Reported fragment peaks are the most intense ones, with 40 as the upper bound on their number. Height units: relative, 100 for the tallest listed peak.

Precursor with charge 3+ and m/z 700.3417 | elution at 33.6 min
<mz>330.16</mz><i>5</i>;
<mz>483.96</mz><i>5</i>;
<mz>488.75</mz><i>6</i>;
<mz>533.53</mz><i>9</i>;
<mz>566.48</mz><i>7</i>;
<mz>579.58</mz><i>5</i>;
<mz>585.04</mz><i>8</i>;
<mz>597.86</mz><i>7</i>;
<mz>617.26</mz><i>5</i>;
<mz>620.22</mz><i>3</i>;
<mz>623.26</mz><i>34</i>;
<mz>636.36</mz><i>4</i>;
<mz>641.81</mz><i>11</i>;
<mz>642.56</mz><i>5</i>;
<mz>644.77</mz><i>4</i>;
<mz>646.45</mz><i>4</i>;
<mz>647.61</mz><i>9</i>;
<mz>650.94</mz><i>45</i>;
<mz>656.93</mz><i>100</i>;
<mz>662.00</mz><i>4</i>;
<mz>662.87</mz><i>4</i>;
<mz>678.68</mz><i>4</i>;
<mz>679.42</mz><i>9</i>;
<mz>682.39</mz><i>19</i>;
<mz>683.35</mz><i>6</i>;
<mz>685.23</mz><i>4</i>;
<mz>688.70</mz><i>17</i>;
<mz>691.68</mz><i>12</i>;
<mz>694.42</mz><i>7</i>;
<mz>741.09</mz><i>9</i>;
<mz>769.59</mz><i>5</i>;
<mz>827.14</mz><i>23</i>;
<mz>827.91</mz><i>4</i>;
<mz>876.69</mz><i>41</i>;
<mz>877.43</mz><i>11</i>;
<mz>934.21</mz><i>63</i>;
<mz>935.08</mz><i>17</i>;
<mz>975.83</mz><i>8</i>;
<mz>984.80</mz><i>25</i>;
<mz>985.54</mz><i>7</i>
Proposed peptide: SGPHC(+57.02)EKGLVEKSAGDVDTL
Estimated probability: 99%
Could also be: none
Intensity explained: 59%
Protein's organism: Homo sapiens
Neutral mass: 2098.003 Da
Stretches of unproven order: S1-L9, S13-A14
Annotation:
  330.16 y3-H2O
  483.96 b9++
  533.53 b10++
  585.04 b17+++
  597.86 b11++
  623.26 b18+++
  656.93 b19+++
  662.00 b12++
  741.09 b14++
  769.59 b15++
  827.14 b16++
  876.69 b17++
  934.21 b18++
  984.80 b19++

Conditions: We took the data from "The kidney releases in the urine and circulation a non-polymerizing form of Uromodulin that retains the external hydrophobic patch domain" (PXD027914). Source organism: Homo sapiens. Experimental condition: method: Orbitrap Fusion Lumos, chymotrypsin digest, CID. enzyme=chymotrypsin. Frag. method: CID. Fragment m/z values are accurate only to about 0.5.